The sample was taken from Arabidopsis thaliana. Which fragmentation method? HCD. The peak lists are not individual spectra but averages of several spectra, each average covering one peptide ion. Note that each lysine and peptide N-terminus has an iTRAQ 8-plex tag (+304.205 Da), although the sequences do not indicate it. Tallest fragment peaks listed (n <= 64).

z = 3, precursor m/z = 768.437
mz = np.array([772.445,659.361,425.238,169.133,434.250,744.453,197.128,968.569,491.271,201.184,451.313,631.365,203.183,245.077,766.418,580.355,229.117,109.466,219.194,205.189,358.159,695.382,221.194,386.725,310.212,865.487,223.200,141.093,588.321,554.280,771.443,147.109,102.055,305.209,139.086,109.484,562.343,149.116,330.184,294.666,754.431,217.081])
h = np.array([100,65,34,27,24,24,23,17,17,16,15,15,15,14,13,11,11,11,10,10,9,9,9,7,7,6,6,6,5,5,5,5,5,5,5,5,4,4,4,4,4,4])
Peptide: EGPALPVLDEIVADEK
Chance of being right: 99%
Modifications: only the fixed ones; Matched intensity: 80%; Bonds covered: 11 of 15; Protein match: Caffeoyl-CoA O-methyltransferase 1 (CCOAOMT1, O49499); Protein's organism: Arabidopsis thaliana; Order not shown by the fragments: P6-V7, L8-I11
Peak annotations: y1+ (451.313), y2+ (580.355), y3+ (695.382), y4+ (766.418), y5+ (865.487), b1+ (434.250), b2+ (491.271), b3+ (588.321), b4+ (659.361), b5+ (772.445), b7+ (968.569), y2-H2O+ (562.343), b5-H2O+ (754.431), a4+ (631.365), a5+ (744.453), internal-PV-CO (169.133), internal-PV (197.128), internal-DE-CO (217.081), internal-LD (229.117), internal-DE (245.077), internal-LPV (310.212), internal-LDE (358.159), internal-PVLD (425.238), internal-PVLDE (554.280), immonium E (102.055), intact tag (305.209)